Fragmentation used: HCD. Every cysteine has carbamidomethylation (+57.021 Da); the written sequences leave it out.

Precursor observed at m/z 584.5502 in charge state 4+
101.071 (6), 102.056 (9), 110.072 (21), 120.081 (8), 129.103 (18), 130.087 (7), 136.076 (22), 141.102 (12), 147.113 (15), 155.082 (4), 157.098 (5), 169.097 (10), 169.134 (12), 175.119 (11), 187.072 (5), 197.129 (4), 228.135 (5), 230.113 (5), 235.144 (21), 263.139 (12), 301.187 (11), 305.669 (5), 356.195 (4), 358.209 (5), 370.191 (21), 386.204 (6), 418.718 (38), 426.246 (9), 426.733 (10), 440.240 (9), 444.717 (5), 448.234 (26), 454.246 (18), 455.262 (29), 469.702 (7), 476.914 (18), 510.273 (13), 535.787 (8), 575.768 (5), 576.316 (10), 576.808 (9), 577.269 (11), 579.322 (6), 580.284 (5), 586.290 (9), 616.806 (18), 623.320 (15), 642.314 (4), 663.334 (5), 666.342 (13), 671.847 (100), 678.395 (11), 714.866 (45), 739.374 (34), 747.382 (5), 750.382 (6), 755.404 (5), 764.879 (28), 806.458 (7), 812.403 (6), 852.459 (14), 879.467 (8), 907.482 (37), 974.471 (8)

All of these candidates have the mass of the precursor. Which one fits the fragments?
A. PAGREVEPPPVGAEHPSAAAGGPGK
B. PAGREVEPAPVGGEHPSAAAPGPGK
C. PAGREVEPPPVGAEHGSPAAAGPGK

B
b and y ions with a match: 9 for A, 19 for B and 10 for C.

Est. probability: 99%
Fragment matches: y1+ = 147.113; y3+ = 301.187; y4+ = 358.209; y5+ = 455.262; y5++ = 228.135; y9+ = 755.404; y10+ = 852.459; y10++ = 426.733; y14++ = 616.806; y15++ = 666.342; y16++ = 714.866; y16+++ = 476.914; y17++ = 750.382; b2+ = 169.097; b6++ = 305.669; b7+ = 739.374; b7++ = 370.191; b8++ = 418.718; b18+++ = 580.284; y1-H2O+ = 129.103; y1-NH3+ = 130.087; a2+ = 141.102; internal SAA = 230.113; imm E = 102.056; imm H = 110.072